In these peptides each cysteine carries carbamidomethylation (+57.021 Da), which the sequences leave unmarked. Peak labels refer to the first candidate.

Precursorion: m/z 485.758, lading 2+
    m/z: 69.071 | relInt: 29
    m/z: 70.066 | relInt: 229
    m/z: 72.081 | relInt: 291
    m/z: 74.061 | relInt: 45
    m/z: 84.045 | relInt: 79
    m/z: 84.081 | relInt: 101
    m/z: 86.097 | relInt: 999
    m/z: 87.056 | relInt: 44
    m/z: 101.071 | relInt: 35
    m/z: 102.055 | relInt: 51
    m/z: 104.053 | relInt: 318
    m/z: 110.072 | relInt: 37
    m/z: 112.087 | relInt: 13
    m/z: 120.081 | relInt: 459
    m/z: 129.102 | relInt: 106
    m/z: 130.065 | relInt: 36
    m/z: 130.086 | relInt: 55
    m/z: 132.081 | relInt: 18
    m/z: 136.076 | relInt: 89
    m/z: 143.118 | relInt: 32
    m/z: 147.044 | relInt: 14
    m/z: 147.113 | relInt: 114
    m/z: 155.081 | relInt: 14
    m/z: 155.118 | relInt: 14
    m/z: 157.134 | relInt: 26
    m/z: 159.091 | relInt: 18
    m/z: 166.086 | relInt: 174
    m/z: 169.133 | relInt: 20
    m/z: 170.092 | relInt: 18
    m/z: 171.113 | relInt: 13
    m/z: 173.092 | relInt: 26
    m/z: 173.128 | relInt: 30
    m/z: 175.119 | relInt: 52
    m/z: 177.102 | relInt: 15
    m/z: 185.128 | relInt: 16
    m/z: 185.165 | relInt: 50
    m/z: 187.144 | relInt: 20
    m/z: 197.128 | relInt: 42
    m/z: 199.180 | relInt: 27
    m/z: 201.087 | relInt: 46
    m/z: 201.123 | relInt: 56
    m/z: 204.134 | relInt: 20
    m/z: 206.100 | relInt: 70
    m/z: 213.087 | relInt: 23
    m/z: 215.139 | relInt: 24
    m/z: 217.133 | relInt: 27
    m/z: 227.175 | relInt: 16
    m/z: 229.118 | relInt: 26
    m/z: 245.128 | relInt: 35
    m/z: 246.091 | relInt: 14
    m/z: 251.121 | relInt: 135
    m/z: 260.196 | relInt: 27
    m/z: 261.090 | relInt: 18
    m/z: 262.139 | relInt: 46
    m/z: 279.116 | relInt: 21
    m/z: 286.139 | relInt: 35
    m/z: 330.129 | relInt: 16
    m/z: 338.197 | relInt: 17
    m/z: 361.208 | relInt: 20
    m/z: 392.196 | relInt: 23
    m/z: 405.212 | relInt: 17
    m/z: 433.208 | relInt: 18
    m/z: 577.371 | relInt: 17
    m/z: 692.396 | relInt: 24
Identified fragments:
* 147.113 = y1
* 260.196 = y2
* 577.371 = y5
* 692.396 = y6
* 279.116 = b2
* 129.102 = y1-18
* 130.086 = y1-17
* 251.121 = a2
* 143.118 = int. LG-28
* 171.113 = int. LG
* 201.123 = int. DL-28
* 229.118 = int. DL
* 286.139 = int. DLG
* 433.208 = int. FDLG
* 84.081 = K-17 immonium
* 86.097 = L/I immonium
* 104.053 = M immonium
* 120.081 = F immonium
Candidates, best first:
#1 MFDLGFIK, probability 98%
Calculated mass: 969.4994 Da; Bond coverage: 4 of 7; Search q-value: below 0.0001; Protein match: ATP-dependent RNA helicase RhlB (rhlB, B6EPA4); Taxon: Aliivibrio salmonicida

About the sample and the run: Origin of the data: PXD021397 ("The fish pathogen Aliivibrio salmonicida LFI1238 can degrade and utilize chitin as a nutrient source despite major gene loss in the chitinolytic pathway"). The sample was obtained from Aliivibrio salmonicida LFI1238. Conditions of this sample: strain: LFI1238; medium: minimal medium with 1% beta-chitin as sole carbon source; time: mid-exponential phase. Proteins were proteolysed with trypsin. Spectra were recorded on Q Exactive using HCD fragmentation.